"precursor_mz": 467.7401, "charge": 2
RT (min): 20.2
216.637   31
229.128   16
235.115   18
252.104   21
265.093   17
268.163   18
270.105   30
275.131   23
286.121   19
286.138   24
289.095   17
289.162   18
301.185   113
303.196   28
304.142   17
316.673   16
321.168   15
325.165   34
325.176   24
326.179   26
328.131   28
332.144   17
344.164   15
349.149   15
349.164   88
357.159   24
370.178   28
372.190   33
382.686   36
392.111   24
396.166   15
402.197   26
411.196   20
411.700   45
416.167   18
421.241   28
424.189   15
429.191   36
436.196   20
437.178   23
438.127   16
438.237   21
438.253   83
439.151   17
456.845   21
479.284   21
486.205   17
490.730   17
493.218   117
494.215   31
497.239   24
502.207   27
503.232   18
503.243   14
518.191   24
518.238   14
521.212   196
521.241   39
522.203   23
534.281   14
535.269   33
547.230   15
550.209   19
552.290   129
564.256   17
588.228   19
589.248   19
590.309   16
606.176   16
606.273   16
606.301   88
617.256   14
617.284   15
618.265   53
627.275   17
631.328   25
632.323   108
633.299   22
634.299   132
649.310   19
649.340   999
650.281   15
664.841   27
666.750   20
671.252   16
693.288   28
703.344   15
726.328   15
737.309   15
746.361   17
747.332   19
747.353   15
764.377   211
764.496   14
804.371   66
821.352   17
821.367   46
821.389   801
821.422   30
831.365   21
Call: IGDPNHPGK
Assignment confidence: 0.99
Modifications: none | Calculated monoisotopic mass: 933.4668 Da | Error: -1.3 ppm | Matched intensity: 61% | Bond coverage: 6 of 8 | Peptide ends: one end was not made by the enzyme | Stretches of unproven order: P7-K9
Ions assigned: b3 = 286.138, y3 = 301.185, y6 2+ = 325.176, int(PNH) = 349.164, y7 2+ = 382.686, y8-H2O 2+ = 402.197, y8 2+ = 411.196, y4 = 438.253, b5 = 497.239, int(PNHPG) = 503.232, y5-NH3 = 535.269, y5 = 552.290, a6 = 606.301, b6-NH3 = 617.256, y6-NH3 = 632.323, b6 = 634.299, y6 = 649.340, y7-H2O = 746.361, y7-NH3 = 747.332, y7 = 764.377, y8-NH3 = 804.371, y8 = 821.389

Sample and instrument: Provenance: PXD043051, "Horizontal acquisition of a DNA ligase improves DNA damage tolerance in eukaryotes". Species: Adineta vaga. Conditions of this sample: material: whole animal soluble protein extract. Digested with trypsin. Data acquired on timsTOF Pro.